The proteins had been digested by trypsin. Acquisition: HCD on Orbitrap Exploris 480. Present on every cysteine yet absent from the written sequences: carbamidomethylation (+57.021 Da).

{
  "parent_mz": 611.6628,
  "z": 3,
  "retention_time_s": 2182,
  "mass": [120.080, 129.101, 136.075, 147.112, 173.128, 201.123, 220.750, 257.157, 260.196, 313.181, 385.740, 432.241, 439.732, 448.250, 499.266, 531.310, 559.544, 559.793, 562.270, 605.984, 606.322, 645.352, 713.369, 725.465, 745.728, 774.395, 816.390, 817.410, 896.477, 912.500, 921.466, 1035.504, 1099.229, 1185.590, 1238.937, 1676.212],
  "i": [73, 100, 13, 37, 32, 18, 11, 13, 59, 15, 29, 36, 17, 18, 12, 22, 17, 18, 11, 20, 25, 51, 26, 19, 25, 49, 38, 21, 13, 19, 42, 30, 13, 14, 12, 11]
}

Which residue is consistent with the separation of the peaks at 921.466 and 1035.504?
The distance between the peaks is 114.038, which fits the residue mass of asparagine (N), 114.043.

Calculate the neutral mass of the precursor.
1831.967 Da. Working: subtract the proton mass 1.00728 from the m/z, then multiply by 3.

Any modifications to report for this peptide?
The answer is no.

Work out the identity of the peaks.
F immonium = 120.08; y1-H2O = 129.10; y1 = 147.11; y5-H2O^2+ = 257.16; y2 = 260.20; y4 = 432.24; b8-NH3^2+ = 448.25; y5 = 531.31; parent-NH3^3+ = 605.98; parent-NH3^3+ M+1 = 606.32; y6 = 645.35; y7 = 774.40; y14^2+ = 817.41; b8 = 912.50; y8 = 921.47; y9 = 1035.50

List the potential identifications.
KAEKVELNFENVGDIK
Reliability: very high

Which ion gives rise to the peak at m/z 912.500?
That peak, m/z 912.500, is b8: the first 8 residues (KAEKVELN), charge 1+.

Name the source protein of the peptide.
LIM zinc-binding domain-containing protein (tag-273, A0A061AD47), residues 380 to 395.

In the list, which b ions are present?
b8.

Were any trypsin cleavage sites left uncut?
No cut occurred after K1 and K4, so the count is 2.